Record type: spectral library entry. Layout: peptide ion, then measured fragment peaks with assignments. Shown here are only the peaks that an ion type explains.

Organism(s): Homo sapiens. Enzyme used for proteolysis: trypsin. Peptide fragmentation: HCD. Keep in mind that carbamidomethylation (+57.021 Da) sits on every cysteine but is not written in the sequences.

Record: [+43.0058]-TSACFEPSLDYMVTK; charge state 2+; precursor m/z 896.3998
1053.527 [1000] y9
120.081 [466] imm(F)
285.120 [365] b3-H2O
303.130 [352] b3
129.102 [338] y1-H2O
413.203 [288] int. PSLD
147.113 [264] y1
214.082 [253] b2-H2O
437.149 [213] int. CFE
133.043 [210] imm(C(cam))
136.076 [196] imm(Y)
641.328 [188] y5
1329.621 [104] y11
248.161 [99] y2
756.368 [85] y6
1182.578 [80] y10
463.162 [78] b4
298.176 [73] int. PSL
319.108 [65] int. SAC
130.087 [65] y1-NH3
1164.555 [58] y10-H2O
Match probability: 99%

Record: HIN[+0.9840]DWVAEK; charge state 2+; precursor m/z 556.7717
147.113 [1000] y1
110.072 [988] imm(H)
129.102 [865] y1-H2O
223.155 [848] a2
130.086 [560] y1-NH3
862.395 [553] y7
251.150 [521] b2
102.055 [484] imm(E)
159.091 [419] imm(W)
347.193 [319] y3
258.144 [274] y2-H2O
276.156 [269] y2
229.118 [210] int. IN[+0.9840]
975.475 [196] y8
201.123 [141] int. IN[+0.9840]-CO
632.338 [133] y5
667.276 [133] b5
766.344 [117] b6
837.380 [103] b7
417.138 [65] int. N[+0.9840]DW
481.204 [65] b4
Match probability: 99%

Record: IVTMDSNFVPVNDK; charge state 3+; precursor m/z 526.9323
572.304 [1000] y5
120.081 [782] imm(F)
376.183 [299] y3
185.165 [256] a2
286.656 [151] y5(2+)
426.199 [140] int. PVND
169.134 [135] int. VP-CO
197.128 [114] int. VP
213.160 [107] b2
671.372 [100] y6
129.102 [96] y1-H2O
475.251 [93] y4
147.113 [89] y1
262.139 [84] y2
359.156 [81] y3-NH3
311.172 [80] int. PVN
348.122 [78] int. TMD
908.423 [73] b8
314.207 [63] b3
761.352 [61] b7
205.101 [56] int. TM-CO
130.086 [48] y1-NH3
743.342 [44] b7-H2O
233.096 [38] int. TM
554.294 [38] y5-H2O
560.276 [33] b5
317.109 [33] int. DSN
555.279 [31] y5-NH3
202.082 [29] int. SN
296.197 [28] b3-H2O
349.151 [28] int. SNF
201.123 [27] int. VT
647.307 [25] b6
464.177 [25] int. DSNF
247.075 [14] int. MD
104.053 [14] imm(M)
358.172 [14] y3-H2O
230.077 [14] int. ND
629.297 [13] b6-H2O
244.129 [12] y2-H2O
818.443 [11] y7
203.066 [10] int. DS
890.409 [10] b8-H2O
329.145 [10] int. VND
184.072 [10] int. SN-H2O
Match probability: 99%